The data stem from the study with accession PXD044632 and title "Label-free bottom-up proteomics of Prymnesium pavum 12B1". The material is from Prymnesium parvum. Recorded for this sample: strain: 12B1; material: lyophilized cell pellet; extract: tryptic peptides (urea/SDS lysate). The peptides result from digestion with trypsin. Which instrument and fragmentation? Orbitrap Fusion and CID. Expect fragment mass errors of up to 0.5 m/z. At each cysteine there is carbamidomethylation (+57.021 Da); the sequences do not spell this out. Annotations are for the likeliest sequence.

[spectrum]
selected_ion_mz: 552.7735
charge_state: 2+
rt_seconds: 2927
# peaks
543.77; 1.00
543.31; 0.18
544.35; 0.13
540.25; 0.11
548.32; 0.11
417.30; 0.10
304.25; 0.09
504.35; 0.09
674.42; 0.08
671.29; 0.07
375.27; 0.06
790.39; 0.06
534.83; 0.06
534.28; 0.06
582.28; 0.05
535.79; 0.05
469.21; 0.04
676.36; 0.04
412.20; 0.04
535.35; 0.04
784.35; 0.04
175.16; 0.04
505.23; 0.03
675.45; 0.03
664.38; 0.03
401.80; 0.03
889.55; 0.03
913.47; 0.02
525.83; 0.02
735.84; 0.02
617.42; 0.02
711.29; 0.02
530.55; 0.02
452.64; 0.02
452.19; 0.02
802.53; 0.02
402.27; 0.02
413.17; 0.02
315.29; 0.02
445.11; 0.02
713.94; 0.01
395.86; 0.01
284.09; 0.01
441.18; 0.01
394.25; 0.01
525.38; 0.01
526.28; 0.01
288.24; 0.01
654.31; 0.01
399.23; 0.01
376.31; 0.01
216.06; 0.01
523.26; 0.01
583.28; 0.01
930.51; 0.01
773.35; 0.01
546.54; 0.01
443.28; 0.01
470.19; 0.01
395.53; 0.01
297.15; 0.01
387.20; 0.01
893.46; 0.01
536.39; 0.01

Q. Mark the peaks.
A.
| m/z | ion |
|---|---|
| 175.16 | y1+ +R |
| 304.25 | y2+ +E |
| 417.30 | y3+ +L |
| 548.32 | y4+ +M |
| 676.36 | y5+ +Q |
| 790.39 | y6+ +N |
| 889.55 | y7+ +V |
| 412.20 | b4-NH3+ |
| 540.25 | b5-NH3+ |
| 671.29 | b6-NH3+ |
| 784.35 | b7-NH3+ |
| 913.47 | b8-NH3+ |
| 543.77 | prec-H2O++ |

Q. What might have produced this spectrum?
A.
* QSVNQMLER	99%

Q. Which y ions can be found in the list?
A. y1, y2, y3, y4, y5, y6 and y7.